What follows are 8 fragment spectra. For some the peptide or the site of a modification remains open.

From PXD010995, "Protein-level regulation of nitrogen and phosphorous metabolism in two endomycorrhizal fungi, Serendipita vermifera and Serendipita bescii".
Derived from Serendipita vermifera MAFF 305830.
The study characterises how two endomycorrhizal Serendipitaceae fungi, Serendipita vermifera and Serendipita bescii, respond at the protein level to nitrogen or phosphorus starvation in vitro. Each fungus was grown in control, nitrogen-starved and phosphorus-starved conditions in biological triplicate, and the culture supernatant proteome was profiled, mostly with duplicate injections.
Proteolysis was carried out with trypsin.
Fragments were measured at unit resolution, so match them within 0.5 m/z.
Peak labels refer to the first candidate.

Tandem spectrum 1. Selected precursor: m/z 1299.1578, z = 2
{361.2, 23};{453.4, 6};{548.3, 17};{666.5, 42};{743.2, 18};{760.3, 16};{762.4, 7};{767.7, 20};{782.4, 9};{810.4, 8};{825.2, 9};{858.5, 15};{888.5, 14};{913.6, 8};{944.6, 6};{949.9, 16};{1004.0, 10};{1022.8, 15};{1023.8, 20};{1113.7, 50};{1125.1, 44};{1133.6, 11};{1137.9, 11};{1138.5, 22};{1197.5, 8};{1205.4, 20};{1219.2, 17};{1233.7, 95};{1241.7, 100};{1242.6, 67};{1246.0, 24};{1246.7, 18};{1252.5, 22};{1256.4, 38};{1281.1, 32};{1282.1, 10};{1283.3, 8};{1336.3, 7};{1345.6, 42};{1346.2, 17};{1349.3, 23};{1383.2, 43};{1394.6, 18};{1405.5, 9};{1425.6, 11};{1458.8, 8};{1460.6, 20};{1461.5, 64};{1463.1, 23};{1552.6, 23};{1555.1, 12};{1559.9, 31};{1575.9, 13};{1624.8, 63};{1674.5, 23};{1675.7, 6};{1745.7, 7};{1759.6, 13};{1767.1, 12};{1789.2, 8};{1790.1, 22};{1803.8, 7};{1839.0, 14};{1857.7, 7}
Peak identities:
m/z 361.2: y3
m/z 760.3: y7
m/z 1133.6: y10
m/z 1345.6: y12
m/z 1460.6: y13
m/z 1674.5: y15
m/z 1241.7: y23++
m/z 810.4: b8
m/z 1022.8: b10
m/z 1252.5: b12
m/z 743.2: y7-NH3
m/z 782.4: a8
Best hit: DGLSVPLKLVDN(+0.98)VLQ(+0.98)EDNVADGER (prob. 85%)
Measured neutral mass: 2596.301 Da

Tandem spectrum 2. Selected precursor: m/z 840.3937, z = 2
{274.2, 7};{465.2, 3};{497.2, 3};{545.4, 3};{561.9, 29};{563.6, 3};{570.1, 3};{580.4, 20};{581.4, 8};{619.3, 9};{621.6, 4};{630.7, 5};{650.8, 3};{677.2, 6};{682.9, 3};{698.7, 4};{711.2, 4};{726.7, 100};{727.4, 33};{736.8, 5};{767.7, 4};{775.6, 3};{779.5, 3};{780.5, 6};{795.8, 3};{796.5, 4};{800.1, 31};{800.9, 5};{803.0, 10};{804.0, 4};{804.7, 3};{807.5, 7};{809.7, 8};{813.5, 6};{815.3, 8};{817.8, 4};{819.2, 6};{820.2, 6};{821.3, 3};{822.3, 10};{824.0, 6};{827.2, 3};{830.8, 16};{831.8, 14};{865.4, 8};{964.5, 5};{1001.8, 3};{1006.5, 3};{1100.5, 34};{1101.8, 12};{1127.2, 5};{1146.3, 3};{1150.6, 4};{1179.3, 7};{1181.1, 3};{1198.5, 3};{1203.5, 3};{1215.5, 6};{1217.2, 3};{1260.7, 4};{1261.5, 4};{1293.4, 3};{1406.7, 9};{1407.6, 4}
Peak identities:
m/z 274.2: y2
m/z 545.4: y5
m/z 815.3: y8
m/z 1100.5: y11
m/z 1215.5: y12
m/z 465.2: b4
m/z 580.4: b5
m/z 865.4: b8
m/z 1406.7: b14
m/z 727.4: y7-NH3
m/z 1260.7: b13-NH3
m/z 581.4: b5 13C
m/z 1407.6: b14 13C
Best hit: LDVDDVGEAAQAAEVR plus a sodium ion in place of a proton (+21.982 Da), site not determined (prob. 40%)
Measured neutral mass: 1678.773 Da

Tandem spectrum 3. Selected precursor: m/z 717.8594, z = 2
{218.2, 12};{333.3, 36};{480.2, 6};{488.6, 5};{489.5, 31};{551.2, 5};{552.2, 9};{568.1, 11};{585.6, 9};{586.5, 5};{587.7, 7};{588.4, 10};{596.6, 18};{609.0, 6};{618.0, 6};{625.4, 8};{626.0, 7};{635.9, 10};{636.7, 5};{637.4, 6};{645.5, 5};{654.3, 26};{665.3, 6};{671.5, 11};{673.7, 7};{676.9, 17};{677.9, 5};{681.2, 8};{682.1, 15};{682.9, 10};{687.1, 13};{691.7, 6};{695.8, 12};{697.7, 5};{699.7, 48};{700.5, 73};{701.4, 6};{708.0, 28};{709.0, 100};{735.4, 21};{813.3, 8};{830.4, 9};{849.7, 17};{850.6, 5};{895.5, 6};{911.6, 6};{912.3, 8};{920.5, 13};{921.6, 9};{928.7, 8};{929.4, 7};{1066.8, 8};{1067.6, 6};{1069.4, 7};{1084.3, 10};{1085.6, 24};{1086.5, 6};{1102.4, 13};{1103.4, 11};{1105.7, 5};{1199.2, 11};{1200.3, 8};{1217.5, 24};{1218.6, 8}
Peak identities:
m/z 218.2: y2
m/z 333.3: y3
m/z 489.5: y5
m/z 588.4: y6
m/z 735.4: y7
m/z 849.7: y8
m/z 920.5: y9
m/z 1105.7: y11
m/z 625.4: y13++
m/z 700.5: b8
m/z 1102.4: b12
m/z 1217.5: b13
m/z 830.4: b9-NH3
m/z 1085.6: b12-NH3
m/z 709.0: prec-H2O++
m/z 701.4: b8 13C
m/z 850.6: y8 13C
m/z 921.6: y9 13C
m/z 1086.5: b12-NH3 13C
m/z 1103.4: b12 13C
m/z 1218.6: b13 13C
Best hit: ANGSGQANFVGVN(+0.98)AK (prob. 95%)
Measured neutral mass: 1433.704 Da

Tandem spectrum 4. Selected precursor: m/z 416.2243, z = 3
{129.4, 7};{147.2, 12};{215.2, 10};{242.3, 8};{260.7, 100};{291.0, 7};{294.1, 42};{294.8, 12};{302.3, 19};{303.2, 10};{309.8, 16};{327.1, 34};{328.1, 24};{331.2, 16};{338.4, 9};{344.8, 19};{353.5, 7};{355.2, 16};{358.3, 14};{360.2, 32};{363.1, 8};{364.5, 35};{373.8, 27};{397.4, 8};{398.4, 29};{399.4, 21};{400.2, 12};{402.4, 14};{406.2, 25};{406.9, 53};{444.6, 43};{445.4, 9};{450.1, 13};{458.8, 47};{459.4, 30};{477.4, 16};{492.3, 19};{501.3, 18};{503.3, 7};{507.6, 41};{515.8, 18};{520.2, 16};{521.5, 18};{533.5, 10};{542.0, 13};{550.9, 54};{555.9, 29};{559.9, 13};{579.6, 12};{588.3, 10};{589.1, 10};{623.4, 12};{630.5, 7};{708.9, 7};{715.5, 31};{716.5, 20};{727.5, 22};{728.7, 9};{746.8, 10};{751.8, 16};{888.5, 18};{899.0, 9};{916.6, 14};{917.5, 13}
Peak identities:
m/z 147.2: y1
m/z 331.2: y3
m/z 444.6: y4
m/z 501.3: y5
m/z 630.5: y6
m/z 727.5: y7
m/z 364.5: y7++
m/z 477.4: y9++
m/z 294.1: b2
m/z 520.2: b4
m/z 260.7: b4++
m/z 373.8: b6++
m/z 402.4: b7++
m/z 916.6: b8
m/z 458.8: b8++
m/z 507.6: b9++
m/z 550.9: b10++
m/z 129.4: y1-H2O
m/z 242.3: y5-H2O++
m/z 503.3: b4-NH3
m/z 542.0: b10-H2O++
m/z 363.1: a3
m/z 728.7: y7 13C
Best hit: HRPEPQ(+0.98)GLPSK (prob. 95%)
Measured neutral mass: 1245.651 Da

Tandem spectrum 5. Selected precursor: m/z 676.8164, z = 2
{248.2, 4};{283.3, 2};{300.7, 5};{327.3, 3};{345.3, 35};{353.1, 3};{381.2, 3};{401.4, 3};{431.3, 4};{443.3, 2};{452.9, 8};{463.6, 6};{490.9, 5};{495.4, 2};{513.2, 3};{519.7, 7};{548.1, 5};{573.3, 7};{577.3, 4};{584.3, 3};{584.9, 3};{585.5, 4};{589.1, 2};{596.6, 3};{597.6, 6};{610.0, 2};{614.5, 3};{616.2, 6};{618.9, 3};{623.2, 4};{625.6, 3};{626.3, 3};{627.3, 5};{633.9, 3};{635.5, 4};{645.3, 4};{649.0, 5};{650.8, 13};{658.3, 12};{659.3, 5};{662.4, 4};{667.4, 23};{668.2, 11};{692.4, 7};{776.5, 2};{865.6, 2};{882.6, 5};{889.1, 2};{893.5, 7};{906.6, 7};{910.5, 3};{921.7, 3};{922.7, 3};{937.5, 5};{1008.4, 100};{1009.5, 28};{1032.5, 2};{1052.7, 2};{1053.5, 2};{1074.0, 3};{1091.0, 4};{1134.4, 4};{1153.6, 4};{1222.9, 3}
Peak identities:
m/z 248.2: y2
m/z 345.3: y3
m/z 573.3: y5
m/z 431.3: b4
m/z 893.5: b8
m/z 1008.4: b9
m/z 443.3: y4-NH3
m/z 452.9: y8-H2O++
m/z 667.4: prec-H2O++
m/z 1009.5: b9 13C
Best hit: SLDDTEPLDPTK, carrying a sodium ion in place of a proton (+21.982 Da) at an undetermined site (prob. 90%)
Measured neutral mass: 1351.618 Da

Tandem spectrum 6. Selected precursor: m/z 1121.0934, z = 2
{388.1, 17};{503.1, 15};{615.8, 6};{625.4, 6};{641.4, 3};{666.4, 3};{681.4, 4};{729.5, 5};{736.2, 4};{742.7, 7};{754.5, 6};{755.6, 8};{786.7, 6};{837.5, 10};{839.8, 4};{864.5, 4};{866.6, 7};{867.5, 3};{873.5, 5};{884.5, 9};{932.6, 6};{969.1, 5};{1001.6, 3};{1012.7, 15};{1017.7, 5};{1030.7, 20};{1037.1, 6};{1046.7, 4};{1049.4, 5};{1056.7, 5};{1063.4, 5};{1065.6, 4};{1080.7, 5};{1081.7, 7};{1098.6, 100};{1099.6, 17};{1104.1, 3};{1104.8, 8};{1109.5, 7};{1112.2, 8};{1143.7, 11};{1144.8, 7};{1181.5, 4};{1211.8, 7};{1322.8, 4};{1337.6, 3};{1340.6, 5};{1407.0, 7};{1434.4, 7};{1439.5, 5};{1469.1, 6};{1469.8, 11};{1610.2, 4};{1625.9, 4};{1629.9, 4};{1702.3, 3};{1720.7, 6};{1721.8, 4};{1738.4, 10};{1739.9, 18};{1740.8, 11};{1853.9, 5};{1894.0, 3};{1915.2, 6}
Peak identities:
m/z 388.1: y4
m/z 503.1: y5
m/z 729.5: y7
m/z 1001.6: y10
m/z 1098.6: y11
m/z 1211.8: y12
m/z 1469.8: y14
m/z 1030.7: b10
m/z 1143.7: b11
m/z 1625.9: b16
m/z 1853.9: b18
m/z 1080.7: y11-H2O
m/z 1322.8: y13-H2O
m/z 754.5: b8-H2O
m/z 755.6: b8-NH3
m/z 884.5: b9-NH3
m/z 1012.7: b10-H2O
m/z 1894.0: b19-NH3
m/z 1112.2: prec-H2O++
m/z 1099.6: y11 13C
m/z 1144.8: b11 13C
Best hit: LITNTASAEELPQSGLIN(+0.98)GVGR (prob. 95%)
Measured neutral mass: 2240.172 Da

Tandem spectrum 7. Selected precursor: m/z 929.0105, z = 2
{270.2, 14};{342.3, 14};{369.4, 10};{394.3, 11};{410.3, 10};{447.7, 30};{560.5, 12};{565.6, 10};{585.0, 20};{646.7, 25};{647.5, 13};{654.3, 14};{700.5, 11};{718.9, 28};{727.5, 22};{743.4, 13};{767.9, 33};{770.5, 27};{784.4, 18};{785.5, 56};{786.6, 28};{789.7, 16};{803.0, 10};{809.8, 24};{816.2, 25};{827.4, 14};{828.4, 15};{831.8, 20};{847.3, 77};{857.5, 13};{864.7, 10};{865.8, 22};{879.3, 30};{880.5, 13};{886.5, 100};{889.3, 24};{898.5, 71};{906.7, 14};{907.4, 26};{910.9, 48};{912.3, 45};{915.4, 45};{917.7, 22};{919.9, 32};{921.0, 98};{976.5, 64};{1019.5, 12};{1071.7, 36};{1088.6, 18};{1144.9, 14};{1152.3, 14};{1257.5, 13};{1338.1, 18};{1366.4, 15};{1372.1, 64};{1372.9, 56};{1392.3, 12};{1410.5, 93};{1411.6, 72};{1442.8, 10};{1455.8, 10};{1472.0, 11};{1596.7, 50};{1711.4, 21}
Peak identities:
m/z 560.5: y5
m/z 770.5: y7
m/z 827.4: y8
m/z 1071.7: y10
m/z 1372.1: y13
m/z 785.5: y15++
m/z 1596.7: b16
m/z 342.3: y3-H2O
m/z 270.2: b3-H2O
m/z 369.4: b4-H2O
m/z 915.4: b9-H2O
m/z 919.9: prec-H2O++
m/z 921.0: prec-NH3++
m/z 1372.9: y13 13C
Best hit: STVVVNGQ(+0.98)FPGPLISVNK (prob. 65%) / STVVVN(+0.98)GQFPGPLISVNK (prob. 35%)
Measured neutral mass: 1856.006 Da

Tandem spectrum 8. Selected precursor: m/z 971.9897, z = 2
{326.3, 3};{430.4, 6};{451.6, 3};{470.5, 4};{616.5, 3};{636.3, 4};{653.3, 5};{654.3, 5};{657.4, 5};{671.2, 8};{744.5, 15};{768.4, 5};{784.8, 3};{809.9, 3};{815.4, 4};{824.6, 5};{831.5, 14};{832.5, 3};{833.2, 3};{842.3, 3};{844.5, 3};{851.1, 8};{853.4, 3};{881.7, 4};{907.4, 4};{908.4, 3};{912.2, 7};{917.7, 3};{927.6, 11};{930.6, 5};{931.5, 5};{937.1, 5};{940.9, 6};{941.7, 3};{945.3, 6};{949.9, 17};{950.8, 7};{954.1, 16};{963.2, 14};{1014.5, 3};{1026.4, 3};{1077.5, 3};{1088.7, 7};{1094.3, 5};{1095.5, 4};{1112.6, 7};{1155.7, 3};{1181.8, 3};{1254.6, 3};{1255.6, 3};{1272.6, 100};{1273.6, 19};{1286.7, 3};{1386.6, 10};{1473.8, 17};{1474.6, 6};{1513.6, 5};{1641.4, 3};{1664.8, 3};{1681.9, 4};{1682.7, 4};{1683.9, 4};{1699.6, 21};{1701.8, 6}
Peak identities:
m/z 430.4: y4
m/z 657.4: y7
m/z 744.5: y8
m/z 831.5: y9
m/z 930.6: y10
m/z 1088.7: y12
m/z 1272.6: y14
m/z 1386.6: y15
m/z 1473.8: y16
m/z 1701.8: y18
m/z 671.2: b6
m/z 768.4: b7
m/z 1112.6: b11
m/z 1286.7: b13
m/z 1513.6: b16
m/z 1699.6: b18
m/z 1014.5: y11-NH3
m/z 1254.6: y14-H2O
m/z 653.3: b6-H2O
m/z 654.3: b6-NH3
m/z 1681.9: b18-H2O
m/z 963.2: prec-H2O++
m/z 832.5: y9 13C
m/z 1273.6: y14 13C
m/z 1474.6: y16 13C
Best hit: IQQ(+0.98)VSNPSGTVSSGGLGEPK (prob. 75%) / IQ(+0.98)QVSNPSGTVSSGGLGEPK (prob. 15%)
Measured neutral mass: 1941.965 Da